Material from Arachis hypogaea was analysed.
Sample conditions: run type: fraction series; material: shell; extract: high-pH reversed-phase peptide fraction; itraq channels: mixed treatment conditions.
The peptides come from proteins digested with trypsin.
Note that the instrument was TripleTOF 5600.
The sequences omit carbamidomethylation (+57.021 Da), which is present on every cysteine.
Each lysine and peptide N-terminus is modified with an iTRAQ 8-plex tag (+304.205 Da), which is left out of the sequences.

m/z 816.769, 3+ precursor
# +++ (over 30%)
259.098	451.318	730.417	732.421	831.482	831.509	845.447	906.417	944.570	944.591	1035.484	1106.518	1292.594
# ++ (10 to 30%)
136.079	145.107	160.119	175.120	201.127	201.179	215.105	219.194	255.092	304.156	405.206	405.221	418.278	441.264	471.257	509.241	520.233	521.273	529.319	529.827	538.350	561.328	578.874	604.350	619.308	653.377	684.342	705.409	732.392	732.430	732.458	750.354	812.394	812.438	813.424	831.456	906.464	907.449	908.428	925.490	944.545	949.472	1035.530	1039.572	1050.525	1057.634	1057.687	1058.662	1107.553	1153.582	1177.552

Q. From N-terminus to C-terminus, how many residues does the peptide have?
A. Its length is 21 residues.

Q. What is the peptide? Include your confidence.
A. LADGAVLIVDAAEGVMVN(deam)TER
Probability: 0.98

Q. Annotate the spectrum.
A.
175.120,y1
304.156,y2
405.206,y3
509.241,y9-H2O^2+
520.233,y4
604.350,b3
619.308,y5
732.421,b5
750.354,y6
831.482,b6
944.570,b7
1035.484,y9
1106.518,y10
1177.552,y11
1292.594,y12

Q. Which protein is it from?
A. SNU114 homolog (Ahy_A01g001309, A0A445EN56), residues 242 to 262; it is shared, with other genes numbering 1.

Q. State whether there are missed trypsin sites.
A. It has none.

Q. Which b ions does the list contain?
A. b3, b5, b6 and b7.

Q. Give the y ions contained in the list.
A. y1, y2, y3, y4, y5, y6, y9, y10, y11 and y12.